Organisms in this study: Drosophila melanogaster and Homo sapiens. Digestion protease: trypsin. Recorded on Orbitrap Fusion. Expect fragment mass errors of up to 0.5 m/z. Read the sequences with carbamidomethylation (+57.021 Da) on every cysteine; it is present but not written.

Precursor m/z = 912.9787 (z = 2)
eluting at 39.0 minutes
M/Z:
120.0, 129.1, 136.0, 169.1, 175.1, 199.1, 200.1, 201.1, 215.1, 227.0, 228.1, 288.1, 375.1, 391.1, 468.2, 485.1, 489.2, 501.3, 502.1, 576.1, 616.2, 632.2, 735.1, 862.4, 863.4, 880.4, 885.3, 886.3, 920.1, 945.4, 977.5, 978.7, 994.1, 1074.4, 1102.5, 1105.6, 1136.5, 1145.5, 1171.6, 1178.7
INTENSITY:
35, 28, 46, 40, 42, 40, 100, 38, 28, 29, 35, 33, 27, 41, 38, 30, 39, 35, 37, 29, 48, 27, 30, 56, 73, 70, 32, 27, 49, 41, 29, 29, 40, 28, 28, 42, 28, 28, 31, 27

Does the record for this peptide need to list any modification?
None.

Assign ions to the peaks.
175.1 (y1); 288.1 (y2); 375.1 (y3); 616.2 (y5); 862.4 (y7); 977.5 (y8); 489.2 (y8^2); 1105.6 (y9); 228.1 (b2); 391.1 (b3); 945.4 (b8-18); 200.1 (a2); 120.0 (Imm-F); 136.0 (Imm-Y)

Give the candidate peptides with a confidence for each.
NIYSELQDFVQLSLR
Est. probability: 99%

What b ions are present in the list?
b2 and b3.